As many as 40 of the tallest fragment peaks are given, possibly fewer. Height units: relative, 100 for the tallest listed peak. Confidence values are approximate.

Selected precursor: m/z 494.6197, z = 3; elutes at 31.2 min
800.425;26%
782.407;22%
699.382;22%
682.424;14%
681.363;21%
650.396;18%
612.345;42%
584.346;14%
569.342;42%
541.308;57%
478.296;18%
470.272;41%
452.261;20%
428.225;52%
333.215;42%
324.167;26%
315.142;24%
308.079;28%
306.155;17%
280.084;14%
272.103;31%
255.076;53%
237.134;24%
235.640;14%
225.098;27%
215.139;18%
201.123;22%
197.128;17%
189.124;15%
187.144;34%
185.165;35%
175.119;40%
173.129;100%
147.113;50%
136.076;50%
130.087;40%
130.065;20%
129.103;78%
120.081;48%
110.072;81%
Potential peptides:
1) (carb)-DRLLASTLVHSVK, probability 99%
Theoretical neutral mass: 1480.8362 Da | Protein: Bcl-2-associated transcription factor 1 (BCLAF1, Q9NYF8) | Organism: Homo sapiens | Neutral mass: 1480.837 Da
Fragment ions:
147.113 y1 +K
333.215 y3 +SV
470.272 y4 +H
235.640 y4^2
569.342 y5 +V
682.424 y6 +L
315.142 b2 +(carb)-DR
428.225 b3 +L
541.308 b4 +L
612.345 b5 +A
699.382 b6 +S
800.425 b7 +T
129.103 y1-18
130.087 y1-17
452.261 y4-18
681.363 b6-18
782.407 b7-18
187.144 internal TL-28
197.128 internal TL-18
215.139 internal TL
225.098 internal HS
237.134 internal VH
306.155 internal VHS-18
324.167 internal VHS
110.072 immonium H

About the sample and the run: The analysed material came from Homo sapiens. Experimental condition: material: lung tissue; clinical group: lung squamous cell carcinoma tumor; method: label-free LC-MS/MS, Q Exactive, basic reversed-phase fractionation; fraction: bRPLC fraction 03. Digestion: trypsin. Fragmentation was carried out by HCD.